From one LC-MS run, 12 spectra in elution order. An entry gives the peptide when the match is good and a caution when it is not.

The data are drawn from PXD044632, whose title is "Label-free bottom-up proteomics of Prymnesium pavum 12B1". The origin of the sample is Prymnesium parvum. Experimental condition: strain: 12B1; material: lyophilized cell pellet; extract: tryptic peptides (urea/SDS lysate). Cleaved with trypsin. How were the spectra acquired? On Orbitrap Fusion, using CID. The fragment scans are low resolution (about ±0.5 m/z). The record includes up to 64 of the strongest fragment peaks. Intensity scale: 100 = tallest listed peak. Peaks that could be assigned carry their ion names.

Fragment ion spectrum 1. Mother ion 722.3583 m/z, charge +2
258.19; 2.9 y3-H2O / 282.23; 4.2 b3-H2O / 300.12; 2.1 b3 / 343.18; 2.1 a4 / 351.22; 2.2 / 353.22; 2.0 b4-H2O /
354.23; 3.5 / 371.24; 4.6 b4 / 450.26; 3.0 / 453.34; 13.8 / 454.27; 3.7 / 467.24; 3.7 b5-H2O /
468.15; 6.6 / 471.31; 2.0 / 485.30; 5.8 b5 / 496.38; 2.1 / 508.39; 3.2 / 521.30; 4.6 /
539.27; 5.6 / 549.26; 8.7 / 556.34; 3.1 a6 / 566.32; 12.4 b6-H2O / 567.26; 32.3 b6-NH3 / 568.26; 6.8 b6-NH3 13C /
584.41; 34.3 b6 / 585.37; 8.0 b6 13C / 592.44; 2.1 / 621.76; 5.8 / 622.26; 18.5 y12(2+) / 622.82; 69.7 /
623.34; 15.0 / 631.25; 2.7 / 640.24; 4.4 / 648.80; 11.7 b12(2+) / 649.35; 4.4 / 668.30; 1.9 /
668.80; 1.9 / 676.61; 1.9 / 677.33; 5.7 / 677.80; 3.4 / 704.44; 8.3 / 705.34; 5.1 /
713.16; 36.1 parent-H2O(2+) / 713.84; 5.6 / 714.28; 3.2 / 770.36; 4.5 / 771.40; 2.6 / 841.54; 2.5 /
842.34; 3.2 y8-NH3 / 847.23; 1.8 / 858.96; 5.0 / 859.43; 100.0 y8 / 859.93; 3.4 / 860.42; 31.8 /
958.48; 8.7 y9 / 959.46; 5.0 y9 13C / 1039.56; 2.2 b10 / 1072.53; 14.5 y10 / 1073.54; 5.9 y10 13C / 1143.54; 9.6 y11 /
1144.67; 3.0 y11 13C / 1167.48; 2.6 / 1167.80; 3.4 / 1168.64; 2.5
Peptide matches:
  LSVANVPKDDQEGA picked at isotope +1 [0.99]
Explained intensity: 57%

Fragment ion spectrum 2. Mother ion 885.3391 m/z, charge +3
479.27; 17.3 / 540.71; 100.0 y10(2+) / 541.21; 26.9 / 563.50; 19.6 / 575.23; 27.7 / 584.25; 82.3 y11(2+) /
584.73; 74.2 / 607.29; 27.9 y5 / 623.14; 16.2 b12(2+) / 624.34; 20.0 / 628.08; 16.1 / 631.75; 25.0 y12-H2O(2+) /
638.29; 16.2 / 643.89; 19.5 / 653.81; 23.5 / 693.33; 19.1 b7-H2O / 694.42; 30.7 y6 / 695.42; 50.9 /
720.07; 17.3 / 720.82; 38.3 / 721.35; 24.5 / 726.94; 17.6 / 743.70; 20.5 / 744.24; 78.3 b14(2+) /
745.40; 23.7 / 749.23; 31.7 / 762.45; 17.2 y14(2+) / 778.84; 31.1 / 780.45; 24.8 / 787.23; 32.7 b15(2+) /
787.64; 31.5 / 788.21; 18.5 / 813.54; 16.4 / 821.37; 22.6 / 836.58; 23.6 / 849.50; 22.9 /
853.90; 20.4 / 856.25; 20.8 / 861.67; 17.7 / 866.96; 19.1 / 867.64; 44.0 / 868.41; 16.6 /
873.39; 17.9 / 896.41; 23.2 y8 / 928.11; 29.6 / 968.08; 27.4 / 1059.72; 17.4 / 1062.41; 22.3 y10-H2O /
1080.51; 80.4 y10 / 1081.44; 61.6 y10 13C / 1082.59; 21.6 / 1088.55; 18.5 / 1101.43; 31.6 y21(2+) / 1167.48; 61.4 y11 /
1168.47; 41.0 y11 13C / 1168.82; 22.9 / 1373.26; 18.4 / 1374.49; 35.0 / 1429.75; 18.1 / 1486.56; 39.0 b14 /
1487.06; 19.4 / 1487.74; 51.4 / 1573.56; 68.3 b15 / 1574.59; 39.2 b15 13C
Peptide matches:
  FGC[+57.0215]SGSDGC[+57.0215]SDDQISPSDSSPM[+15.9949]STR picked at isotope +1 [0.85]
  anything else [0.15]
Explained intensity: 45%

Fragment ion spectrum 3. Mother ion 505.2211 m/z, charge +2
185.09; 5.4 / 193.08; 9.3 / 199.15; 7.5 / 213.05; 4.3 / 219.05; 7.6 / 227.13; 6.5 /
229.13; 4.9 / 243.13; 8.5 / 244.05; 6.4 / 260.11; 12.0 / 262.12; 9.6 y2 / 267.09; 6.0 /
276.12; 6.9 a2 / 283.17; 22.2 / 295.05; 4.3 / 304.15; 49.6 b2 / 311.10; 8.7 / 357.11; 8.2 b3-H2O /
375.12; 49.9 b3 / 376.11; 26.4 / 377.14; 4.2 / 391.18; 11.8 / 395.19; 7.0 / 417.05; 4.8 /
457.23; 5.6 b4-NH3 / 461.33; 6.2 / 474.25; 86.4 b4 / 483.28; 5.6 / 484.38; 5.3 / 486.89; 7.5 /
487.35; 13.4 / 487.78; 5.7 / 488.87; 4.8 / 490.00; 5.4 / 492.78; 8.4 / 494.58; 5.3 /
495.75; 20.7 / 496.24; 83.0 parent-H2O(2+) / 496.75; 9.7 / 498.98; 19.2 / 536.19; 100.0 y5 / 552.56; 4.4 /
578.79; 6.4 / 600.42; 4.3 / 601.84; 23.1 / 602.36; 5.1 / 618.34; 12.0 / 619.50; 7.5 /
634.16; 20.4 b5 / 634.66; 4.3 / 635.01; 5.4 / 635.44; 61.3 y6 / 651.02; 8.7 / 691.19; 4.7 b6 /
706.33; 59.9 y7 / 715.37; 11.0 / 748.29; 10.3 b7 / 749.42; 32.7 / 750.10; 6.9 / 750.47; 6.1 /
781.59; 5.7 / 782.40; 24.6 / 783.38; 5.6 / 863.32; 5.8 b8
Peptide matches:
  [+27.9949]-FQAVC[+57.0215]GGDK [0.90]
Precursor mass error: -5.8 ppm | Explained intensity: 55%

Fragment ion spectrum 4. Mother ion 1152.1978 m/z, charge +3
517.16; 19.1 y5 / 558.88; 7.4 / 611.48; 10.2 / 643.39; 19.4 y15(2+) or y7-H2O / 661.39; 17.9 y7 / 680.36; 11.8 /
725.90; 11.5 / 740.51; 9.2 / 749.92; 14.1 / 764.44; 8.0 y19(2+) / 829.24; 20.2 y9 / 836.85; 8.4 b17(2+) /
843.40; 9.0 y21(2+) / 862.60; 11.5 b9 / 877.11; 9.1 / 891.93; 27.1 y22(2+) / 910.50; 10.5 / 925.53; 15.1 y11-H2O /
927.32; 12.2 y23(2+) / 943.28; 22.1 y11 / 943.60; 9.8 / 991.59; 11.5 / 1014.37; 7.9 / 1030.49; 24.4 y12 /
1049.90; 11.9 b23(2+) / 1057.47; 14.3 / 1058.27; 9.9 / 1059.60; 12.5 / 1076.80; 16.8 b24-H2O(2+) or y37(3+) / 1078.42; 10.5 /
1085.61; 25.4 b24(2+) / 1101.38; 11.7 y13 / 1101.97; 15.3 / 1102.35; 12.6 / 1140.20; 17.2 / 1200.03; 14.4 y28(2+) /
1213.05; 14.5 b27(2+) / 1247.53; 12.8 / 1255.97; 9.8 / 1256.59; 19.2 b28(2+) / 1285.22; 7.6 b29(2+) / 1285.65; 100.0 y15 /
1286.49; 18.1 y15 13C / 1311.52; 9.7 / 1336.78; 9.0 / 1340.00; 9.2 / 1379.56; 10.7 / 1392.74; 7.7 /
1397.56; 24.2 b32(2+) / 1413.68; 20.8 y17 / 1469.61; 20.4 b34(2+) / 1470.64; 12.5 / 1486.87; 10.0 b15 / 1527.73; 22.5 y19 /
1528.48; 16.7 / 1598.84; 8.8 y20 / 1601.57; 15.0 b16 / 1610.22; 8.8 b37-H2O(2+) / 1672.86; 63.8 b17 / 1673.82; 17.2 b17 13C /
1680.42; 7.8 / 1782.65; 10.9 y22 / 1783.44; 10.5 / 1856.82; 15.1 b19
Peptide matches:
  LLGLAGEHAPPADEDDAPSAGGGAP[+15.9949]AASGGPAGSPSDAK [0.70]
  anything else [0.30]

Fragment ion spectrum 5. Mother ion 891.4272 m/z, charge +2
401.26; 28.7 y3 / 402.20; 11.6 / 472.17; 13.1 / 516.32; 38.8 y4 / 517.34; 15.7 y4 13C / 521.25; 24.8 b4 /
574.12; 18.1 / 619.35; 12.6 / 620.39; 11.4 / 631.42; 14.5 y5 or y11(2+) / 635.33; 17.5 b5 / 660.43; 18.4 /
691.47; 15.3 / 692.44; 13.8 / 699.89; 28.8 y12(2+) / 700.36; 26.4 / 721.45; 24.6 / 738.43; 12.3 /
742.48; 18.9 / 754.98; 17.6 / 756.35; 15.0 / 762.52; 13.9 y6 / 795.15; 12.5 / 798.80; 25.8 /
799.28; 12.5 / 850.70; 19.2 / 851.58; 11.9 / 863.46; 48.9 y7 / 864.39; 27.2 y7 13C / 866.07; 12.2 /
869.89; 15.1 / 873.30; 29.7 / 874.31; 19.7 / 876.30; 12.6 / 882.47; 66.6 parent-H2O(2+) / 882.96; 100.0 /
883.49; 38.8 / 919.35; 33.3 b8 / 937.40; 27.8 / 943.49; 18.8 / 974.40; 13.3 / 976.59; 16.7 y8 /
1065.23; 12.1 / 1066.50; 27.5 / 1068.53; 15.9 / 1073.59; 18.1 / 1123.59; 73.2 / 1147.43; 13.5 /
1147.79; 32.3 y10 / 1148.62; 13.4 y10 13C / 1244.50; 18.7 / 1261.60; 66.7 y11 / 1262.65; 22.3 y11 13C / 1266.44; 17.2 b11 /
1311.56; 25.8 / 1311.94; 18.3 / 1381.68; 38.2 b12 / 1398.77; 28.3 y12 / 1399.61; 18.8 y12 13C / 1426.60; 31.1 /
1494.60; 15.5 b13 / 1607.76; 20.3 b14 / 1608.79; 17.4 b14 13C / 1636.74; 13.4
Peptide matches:
  [+27.9949]-NIQHNGNITMDDIIR [0.85]
  anything else [0.15]
Precursor mass error: -7.2 ppm | Explained intensity: 43%

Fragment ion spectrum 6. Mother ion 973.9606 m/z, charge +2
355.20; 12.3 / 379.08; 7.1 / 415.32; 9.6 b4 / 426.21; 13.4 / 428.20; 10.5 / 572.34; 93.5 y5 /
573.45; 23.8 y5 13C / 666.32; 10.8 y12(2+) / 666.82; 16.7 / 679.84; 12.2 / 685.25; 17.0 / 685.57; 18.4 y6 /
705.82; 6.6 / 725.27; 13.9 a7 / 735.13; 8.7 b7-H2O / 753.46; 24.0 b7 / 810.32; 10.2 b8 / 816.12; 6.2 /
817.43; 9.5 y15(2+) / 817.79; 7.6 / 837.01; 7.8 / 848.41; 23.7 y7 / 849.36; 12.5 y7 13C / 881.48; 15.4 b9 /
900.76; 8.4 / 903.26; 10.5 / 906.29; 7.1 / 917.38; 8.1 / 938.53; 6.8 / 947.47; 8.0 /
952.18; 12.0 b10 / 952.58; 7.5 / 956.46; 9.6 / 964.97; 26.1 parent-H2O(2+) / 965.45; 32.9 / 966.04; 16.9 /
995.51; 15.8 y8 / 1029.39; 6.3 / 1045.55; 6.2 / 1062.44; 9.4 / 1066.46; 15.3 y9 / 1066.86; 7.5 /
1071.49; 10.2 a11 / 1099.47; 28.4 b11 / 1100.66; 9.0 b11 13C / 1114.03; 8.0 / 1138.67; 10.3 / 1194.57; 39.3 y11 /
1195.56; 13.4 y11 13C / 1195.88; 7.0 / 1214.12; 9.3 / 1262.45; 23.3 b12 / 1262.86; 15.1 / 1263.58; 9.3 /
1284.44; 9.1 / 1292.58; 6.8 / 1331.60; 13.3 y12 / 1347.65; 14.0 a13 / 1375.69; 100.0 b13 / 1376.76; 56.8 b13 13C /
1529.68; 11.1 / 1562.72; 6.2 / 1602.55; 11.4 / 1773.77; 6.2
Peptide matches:
  [+27.9949]-IGDTSNHGAAFYLPEQAK [0.80]
  anything else [0.20]

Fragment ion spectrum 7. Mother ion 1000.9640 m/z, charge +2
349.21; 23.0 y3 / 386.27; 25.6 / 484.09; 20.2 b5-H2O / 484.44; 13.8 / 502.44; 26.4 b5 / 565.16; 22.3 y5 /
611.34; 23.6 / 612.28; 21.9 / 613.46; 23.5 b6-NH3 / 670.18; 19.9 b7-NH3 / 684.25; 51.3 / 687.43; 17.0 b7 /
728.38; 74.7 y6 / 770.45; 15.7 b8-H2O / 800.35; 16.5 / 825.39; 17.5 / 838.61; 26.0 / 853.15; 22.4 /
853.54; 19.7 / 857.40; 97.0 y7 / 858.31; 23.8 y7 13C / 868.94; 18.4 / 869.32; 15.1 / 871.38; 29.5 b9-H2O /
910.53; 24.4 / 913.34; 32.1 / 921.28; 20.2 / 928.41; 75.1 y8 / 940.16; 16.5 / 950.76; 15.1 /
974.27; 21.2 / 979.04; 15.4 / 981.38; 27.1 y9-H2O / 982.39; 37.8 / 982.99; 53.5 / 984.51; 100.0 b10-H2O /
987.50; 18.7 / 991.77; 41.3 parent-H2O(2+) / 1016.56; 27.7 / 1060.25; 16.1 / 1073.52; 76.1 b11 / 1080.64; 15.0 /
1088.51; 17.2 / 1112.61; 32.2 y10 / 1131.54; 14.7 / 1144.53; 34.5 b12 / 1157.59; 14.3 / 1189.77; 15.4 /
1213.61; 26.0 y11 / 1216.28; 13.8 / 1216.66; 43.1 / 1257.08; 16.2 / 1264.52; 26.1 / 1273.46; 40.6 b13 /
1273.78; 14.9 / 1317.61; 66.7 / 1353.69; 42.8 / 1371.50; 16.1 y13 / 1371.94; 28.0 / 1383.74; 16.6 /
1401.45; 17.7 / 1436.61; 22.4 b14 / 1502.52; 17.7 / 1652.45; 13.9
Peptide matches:
  [+27.9949]-LSATTQGTTLAAEYDTDSK [0.85]
  anything else [0.15]
Precursor mass error: -4.4 ppm | Explained intensity: 48%

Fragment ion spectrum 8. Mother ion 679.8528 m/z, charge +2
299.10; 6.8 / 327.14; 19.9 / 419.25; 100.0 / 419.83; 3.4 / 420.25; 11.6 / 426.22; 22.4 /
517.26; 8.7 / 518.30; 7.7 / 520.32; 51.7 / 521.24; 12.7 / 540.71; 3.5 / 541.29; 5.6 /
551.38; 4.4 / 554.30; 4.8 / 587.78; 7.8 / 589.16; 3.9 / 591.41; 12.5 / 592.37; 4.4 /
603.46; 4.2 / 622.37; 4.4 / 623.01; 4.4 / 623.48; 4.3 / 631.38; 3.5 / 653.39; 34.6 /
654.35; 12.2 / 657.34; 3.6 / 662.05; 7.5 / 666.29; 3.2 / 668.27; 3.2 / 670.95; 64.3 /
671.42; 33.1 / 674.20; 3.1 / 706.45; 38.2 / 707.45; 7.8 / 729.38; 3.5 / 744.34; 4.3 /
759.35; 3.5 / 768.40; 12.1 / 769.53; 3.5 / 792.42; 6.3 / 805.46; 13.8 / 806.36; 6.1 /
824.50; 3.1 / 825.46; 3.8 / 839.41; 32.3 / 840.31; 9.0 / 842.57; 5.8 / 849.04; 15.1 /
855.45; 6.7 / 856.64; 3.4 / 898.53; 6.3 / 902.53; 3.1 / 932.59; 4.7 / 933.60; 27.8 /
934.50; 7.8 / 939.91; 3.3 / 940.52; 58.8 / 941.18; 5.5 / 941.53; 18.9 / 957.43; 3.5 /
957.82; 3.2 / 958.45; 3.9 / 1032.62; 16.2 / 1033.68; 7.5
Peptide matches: no reliable match

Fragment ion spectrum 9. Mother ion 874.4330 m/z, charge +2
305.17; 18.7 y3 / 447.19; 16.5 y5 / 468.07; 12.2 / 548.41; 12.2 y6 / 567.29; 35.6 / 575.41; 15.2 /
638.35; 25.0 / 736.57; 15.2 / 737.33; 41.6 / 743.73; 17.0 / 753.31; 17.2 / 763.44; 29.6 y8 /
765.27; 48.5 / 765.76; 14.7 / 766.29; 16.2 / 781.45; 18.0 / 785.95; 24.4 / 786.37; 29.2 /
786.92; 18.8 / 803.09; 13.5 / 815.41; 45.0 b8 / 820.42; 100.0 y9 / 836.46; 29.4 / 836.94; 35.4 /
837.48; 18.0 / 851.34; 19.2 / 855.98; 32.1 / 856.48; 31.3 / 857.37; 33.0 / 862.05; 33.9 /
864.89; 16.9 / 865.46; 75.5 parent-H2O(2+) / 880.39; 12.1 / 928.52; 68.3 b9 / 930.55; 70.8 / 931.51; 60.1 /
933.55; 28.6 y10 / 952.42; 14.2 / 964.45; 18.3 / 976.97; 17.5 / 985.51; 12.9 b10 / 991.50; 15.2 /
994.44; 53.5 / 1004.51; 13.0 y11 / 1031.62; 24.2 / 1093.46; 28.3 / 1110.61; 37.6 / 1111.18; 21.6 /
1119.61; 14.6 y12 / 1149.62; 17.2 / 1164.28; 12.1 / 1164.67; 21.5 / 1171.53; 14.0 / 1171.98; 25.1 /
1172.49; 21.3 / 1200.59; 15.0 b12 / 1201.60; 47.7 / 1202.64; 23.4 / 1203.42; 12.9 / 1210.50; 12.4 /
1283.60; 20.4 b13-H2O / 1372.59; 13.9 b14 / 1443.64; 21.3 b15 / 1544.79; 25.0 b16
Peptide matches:
  [+27.9949]-AITDSLDALGNTTAATGK [0.90]
Precursor mass error: -6.9 ppm | Explained intensity: 31%

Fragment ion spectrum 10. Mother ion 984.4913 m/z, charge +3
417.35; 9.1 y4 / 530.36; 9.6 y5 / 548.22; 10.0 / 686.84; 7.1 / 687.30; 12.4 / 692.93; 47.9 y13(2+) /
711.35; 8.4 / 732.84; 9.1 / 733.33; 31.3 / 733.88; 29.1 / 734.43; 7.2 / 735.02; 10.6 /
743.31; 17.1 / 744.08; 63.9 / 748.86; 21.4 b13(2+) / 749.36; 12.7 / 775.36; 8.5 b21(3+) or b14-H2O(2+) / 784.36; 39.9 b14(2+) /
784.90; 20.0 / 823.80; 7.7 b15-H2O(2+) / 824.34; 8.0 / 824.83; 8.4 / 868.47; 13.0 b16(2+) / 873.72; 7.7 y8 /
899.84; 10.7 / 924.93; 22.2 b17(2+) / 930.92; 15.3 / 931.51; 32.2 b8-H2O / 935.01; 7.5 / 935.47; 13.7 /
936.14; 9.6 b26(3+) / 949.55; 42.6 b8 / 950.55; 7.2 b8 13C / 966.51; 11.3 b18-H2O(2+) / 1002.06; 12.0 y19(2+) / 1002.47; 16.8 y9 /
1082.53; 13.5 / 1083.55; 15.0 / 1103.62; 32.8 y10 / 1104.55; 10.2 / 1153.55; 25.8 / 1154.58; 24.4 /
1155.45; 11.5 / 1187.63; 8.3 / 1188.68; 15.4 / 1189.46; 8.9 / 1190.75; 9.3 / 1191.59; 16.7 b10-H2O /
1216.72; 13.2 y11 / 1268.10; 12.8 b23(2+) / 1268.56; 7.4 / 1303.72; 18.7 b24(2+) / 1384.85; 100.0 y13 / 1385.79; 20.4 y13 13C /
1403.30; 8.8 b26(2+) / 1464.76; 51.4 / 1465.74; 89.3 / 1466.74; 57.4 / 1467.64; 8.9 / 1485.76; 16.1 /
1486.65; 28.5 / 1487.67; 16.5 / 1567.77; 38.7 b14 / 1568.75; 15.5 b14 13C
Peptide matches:
  [+27.9949]-IFLHHSSVPYTEGAPALTEEDVLAAQK [0.35]
  anything else [0.65]

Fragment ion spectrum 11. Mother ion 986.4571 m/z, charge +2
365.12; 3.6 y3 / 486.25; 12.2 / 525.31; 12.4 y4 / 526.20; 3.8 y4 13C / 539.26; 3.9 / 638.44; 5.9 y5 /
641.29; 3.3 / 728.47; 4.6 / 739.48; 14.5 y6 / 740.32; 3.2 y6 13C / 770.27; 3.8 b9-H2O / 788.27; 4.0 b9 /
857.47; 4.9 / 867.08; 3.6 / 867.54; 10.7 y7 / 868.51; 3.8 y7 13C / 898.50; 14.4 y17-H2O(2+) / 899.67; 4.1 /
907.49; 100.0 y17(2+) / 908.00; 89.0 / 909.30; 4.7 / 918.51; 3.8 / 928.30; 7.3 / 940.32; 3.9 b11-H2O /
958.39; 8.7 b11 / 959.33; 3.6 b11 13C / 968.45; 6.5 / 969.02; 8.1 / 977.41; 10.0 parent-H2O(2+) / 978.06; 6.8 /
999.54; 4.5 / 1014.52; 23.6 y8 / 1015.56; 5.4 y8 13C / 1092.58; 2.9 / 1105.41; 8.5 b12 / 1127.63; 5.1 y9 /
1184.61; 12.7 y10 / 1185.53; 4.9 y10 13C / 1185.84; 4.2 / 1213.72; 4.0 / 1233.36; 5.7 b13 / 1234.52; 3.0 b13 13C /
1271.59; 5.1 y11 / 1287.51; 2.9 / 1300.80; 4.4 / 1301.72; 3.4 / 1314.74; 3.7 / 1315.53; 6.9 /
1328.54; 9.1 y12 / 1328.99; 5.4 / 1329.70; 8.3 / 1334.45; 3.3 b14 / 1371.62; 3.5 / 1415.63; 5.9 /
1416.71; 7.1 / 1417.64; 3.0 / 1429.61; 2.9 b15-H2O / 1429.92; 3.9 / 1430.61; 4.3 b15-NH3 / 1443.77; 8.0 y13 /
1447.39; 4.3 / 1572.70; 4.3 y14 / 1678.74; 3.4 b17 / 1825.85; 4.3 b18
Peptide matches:
  ASPGSEN[+0.9840]GSGLFQTIC[+57.0215]AFK [0.95]
Precursor mass error: -2.4 ppm | Explained intensity: 57%

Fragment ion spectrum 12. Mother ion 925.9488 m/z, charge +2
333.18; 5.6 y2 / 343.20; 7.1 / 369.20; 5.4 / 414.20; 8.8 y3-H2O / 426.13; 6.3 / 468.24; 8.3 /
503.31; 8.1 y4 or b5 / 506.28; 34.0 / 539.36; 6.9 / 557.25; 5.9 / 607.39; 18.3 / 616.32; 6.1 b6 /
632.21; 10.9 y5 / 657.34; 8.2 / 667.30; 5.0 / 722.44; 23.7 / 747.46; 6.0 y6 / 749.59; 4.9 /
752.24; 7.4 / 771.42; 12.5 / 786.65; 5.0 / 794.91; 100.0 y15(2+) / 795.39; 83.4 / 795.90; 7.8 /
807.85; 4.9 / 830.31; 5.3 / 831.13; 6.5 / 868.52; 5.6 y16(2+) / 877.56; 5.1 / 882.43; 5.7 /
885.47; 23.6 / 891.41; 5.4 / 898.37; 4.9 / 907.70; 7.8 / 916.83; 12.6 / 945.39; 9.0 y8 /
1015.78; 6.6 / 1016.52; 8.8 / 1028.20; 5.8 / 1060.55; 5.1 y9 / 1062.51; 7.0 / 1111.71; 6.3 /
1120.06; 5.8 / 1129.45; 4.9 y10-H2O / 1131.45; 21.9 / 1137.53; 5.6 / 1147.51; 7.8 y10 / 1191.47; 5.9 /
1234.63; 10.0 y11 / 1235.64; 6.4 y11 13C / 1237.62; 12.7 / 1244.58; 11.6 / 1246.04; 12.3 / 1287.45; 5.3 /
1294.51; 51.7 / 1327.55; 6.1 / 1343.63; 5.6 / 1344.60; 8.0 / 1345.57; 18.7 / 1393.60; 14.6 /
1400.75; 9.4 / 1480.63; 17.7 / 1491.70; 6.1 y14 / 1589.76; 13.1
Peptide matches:
  NFPGSLSSDVVDEAVWK picked at isotope +1 [0.99]
Explained intensity: 25%